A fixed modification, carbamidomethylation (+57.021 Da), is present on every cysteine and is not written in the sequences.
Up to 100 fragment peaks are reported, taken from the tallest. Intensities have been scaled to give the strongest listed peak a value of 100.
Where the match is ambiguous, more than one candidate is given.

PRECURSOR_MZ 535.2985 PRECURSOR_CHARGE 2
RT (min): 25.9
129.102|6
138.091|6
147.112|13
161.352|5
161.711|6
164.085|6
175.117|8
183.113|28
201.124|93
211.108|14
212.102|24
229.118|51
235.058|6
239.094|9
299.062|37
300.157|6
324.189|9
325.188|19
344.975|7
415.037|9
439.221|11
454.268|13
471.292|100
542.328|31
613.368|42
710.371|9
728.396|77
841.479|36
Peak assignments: 147.112 = y1+; 471.292 = y4+; 542.328 = y5+; 613.368 = y6+; 728.396 = y7+; 841.479 = y8+; 229.118 = b2+; 129.102 = y1-H2O+; 454.268 = y4-NH3+; 211.108 = b2-H2O+; 324.189 = b3-H2O+; 439.221 = b4-H2O+; 201.124 = a2+; 212.102 = int PN; 300.157 = int IDA; 325.188 = int PNL
Proposed sequence: EVIDAAPNLK
How sure: very high, 99%
Runners-up: none
PTMs: none
Calculated mass: 1068.5815 Da
Precursor mass error: +0.9 ppm
Share of listed intensity explained: 80%
Bond coverage: 6 of 9

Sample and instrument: Digestion of the proteins employed trypsin. Acquisition: HCD on Q Exactive HF.